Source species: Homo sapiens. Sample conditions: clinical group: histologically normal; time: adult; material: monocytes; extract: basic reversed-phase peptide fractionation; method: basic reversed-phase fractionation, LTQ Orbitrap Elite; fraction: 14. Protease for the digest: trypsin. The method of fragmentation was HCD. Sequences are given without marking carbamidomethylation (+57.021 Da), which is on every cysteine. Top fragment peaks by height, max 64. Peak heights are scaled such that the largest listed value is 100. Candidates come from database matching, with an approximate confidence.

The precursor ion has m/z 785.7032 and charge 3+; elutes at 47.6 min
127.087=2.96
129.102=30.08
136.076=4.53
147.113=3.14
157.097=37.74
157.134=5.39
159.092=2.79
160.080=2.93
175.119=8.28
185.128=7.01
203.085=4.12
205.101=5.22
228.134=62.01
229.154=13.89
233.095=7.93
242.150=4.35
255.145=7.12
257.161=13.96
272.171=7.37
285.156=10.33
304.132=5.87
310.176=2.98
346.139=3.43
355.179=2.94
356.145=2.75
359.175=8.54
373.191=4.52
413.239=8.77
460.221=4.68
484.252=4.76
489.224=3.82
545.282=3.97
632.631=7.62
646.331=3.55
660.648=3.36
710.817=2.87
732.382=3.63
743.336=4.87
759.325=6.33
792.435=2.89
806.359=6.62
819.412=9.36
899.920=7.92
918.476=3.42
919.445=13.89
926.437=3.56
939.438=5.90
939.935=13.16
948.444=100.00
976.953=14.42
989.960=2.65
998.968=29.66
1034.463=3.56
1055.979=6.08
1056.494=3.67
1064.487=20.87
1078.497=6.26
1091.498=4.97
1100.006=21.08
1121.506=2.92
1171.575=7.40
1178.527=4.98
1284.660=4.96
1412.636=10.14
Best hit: [Carbamyl]-LAMTPTERPHGSDICTSWPR - firm
Error: -0.8 ppm; Matched intensity: 72%
Annotated peaks:
129.102: a1
157.097: b1
159.092: imm. W
175.119: y1
203.085: internal AM
205.101: internal MT-28
228.134: b2
233.095: internal MT
255.145: y2-17
272.171: y2
304.132: internal AMT
359.175: b3
460.221: b4
484.252: internal PTER
545.282: y4
646.331: y5
806.359: y6
899.920: y15^2
919.445: y7
926.437: b8-17
939.438: y16-18^2
939.935: y16-17^2
948.444: y16^2
989.960: y17-18^2
998.968: y17^2
1034.463: y8
1055.979: y18-17^2
1064.487: y18^2
1091.498: y19-17^2
1100.006: y19^2
1121.506: y9
1178.527: y10
1412.636: y12